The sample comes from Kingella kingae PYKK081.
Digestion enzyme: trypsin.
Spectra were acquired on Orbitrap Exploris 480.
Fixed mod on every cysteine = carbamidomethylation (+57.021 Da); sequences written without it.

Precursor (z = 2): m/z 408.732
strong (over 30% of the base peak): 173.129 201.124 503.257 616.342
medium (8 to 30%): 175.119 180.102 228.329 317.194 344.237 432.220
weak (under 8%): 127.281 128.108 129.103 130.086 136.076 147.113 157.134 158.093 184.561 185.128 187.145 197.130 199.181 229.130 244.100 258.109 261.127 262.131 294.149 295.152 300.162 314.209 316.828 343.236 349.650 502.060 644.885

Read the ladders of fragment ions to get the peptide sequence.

The neutral mass calculated from the precursor m/z 408.732 and charge 2+ is 815.449 Da.

y ladder, starting at 19.018 for water plus a proton, read from the C-terminus:
y1 175.119: +156.101 = R
y3 317.194: +142.075 = a mass that would fit A + A
y4 432.220: +115.026 = D
y5 503.257: +71.037 = A
y6 616.342: +113.085 = L/I
Interval from the last y ion to the full peptide (MH+): 200.11 = perhaps L/I + S, or T + V (order unknown)

Take a proton (1.007) as the start and read the b series from the N-terminus:
b2 201.124: +200.117 = perhaps L/I + S, or T + V (order unknown)
b3 314.209: +113.085 = L/I

From these steps alone: [gap 200.117]LAD[gap 142.075]R. I and L are not distinguished.

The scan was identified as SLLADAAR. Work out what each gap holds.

Gap 200.117 -> SL (200.116)
Gap 142.075 -> AA (142.074)
Whole peptide: calculated 815.450 Da, measured 815.449.

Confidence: 99%
Matched peaks:
mz,ion
157.134,internal-LA-CO
158.093,y1-NH3+
173.129,a2+
175.119,y1+
185.128,internal-LA
201.124,b2+
229.130,y2-NH3+
258.109,internal-ADA
314.209,b3+
317.194,y3+
432.220,y4+
503.257,y5+
616.342,y6+